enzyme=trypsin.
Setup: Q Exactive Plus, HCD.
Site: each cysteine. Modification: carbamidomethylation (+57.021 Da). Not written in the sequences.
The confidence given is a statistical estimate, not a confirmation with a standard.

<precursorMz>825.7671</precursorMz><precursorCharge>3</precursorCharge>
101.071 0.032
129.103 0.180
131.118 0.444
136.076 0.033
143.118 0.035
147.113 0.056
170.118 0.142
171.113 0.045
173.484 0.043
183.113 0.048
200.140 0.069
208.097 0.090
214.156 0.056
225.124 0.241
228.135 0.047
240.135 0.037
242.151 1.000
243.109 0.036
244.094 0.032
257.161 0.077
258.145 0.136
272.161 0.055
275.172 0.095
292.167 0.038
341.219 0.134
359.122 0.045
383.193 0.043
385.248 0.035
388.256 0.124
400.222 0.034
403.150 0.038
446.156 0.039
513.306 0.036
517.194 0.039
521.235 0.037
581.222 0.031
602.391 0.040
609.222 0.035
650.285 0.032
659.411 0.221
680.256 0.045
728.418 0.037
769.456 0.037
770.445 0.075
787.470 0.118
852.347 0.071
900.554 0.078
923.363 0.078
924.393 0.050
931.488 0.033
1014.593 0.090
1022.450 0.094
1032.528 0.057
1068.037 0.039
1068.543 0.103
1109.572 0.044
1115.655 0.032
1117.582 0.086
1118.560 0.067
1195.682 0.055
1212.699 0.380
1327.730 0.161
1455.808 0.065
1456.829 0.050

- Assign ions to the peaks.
  147.11,y1
275.17,y2
388.26,y3
602.39,y4
659.41,y5
787.47,y6
900.55,y7
1014.59,y8
1115.66,y9
1212.70,y10
1327.73,y11
1455.81,y12
728.42,y12^2
931.49,y15^2
1032.53,y17^2
1068.04,y18^2
1117.58,y19^2
242.15,b2
341.22,b3
129.10,y1-H2O
257.16,y2-H2O
258.15,y2-NH3
770.45,y6-NH3
1195.68,y10-NH3
225.12,b2-NH3
214.16,a2
143.12,VA-CO internal
171.11,VA internal
200.14,QV-CO internal
228.14,QV internal
244.09,EN internal
272.16,GK[hydroxyisobutyryl] internal
292.17,YK internal
359.12,DEN internal
385.25,GK[hydroxyisobutyryl]L internal
400.22,QGK[hydroxyisobutyryl] internal
403.15,ASDE internal
446.16,SDEN internal
513.31,LQGK[hydroxyisobutyryl] internal
521.24,NYKD internal
101.07,imm(Q)
136.08,imm(Y)

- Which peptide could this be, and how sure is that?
  * LQVASDENYKDPTNLQGK[hydroxyisobutyryl]LQK, 90%